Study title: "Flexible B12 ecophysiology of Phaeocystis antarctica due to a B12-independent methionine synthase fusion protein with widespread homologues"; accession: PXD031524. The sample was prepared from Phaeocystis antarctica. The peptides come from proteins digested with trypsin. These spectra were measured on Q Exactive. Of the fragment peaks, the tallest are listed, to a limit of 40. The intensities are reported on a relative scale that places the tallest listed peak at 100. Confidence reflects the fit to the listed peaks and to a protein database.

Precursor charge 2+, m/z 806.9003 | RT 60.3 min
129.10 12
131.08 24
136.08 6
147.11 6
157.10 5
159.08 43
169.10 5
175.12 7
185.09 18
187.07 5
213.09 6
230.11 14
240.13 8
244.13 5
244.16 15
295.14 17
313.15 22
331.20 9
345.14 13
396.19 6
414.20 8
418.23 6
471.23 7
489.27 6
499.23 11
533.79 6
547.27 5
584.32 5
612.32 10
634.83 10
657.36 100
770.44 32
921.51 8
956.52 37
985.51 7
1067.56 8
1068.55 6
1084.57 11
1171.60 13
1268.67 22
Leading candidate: SAADPSQWLPAASSPK, 0.99
Mods: none; Precursor error: -2.0 ppm; Matched intensity: 87%; Bonds covered: 13 of 15; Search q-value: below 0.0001
Ion assignments: y1-18 at 129.10, a2 at 131.08, y1 at 147.11, PS-28 internal at 157.10, b2 at 159.08, PA internal at 169.10, PS internal at 185.09, AD internal at 187.07, DP internal at 213.09, b3 at 230.11, PAA internal at 240.13, y2 at 244.16, PSQ-18 internal at 295.14, PSQ internal at 313.15, y3 at 331.20, b4 at 345.14, PAASS internal at 414.20, y4 at 418.23, y5 at 489.27, PSQW internal at 499.23, y10-18^2 at 533.79, y12^2 at 634.83, y7 at 657.36, y8 at 770.44, y9 at 956.52, y10-17 at 1067.56, y10 at 1084.57, y11 at 1171.60, y12 at 1268.67